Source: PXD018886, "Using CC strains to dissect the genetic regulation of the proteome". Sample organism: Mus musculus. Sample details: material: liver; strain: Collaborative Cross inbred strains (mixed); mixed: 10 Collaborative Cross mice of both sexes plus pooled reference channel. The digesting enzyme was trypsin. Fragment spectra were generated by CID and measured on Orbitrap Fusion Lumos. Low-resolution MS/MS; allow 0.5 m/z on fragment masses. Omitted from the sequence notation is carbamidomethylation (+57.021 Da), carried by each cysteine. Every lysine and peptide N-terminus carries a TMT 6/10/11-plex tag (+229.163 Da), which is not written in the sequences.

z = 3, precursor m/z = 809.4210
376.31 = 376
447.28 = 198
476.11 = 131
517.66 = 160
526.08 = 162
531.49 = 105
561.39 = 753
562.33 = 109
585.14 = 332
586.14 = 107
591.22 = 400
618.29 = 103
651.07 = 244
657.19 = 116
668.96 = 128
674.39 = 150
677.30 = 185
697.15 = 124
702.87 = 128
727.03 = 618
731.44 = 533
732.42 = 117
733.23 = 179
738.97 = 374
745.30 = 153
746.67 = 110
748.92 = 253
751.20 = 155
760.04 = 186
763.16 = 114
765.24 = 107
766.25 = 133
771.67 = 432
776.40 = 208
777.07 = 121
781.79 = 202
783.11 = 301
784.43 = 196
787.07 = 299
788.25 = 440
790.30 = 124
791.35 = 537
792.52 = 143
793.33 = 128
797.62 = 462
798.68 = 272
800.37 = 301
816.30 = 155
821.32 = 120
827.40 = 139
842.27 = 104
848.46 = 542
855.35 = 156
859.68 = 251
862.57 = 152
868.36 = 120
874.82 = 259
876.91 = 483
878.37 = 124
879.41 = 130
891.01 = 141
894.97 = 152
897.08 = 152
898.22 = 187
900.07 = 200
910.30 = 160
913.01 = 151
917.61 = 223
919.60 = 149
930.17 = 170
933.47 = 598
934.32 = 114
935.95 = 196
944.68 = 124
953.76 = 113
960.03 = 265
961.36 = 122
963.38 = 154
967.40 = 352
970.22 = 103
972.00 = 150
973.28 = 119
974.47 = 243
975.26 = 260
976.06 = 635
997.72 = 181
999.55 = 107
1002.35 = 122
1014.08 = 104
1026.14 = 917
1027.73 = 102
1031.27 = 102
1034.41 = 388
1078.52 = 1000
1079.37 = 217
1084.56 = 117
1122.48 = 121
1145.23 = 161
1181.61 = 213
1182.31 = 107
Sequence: DPM(+15.99)NLFAFGDVDGAGINAK [0.99]
PTMs: oxidation on M3 | Calculated monoisotopic mass: 2425.2353 Da | Precursor error: +2.4 ppm | Protein match: NHL repeat-containing protein 2 (Nhlrc2, Q8BZW8) | Location: 455-473 | Protein's organism: Mus musculus | Stretches of unproven order: D1-M3, G9-D10, G13-A14
Annotation:
376.31,y1
447.28,y2
561.39,y3
562.33,y3 13C
674.39,y4
677.30,b10++
697.15,y12++
727.03,b11++
731.44,y5
784.43,b12++ or y6-H2O
816.30,b5
848.46,b14++
859.68,y7
862.57,y15++
876.91,b15++
919.60,y16++
933.47,b16++
963.38,b6
974.47,y8
1026.14,b18++
1034.41,b7
1181.61,b8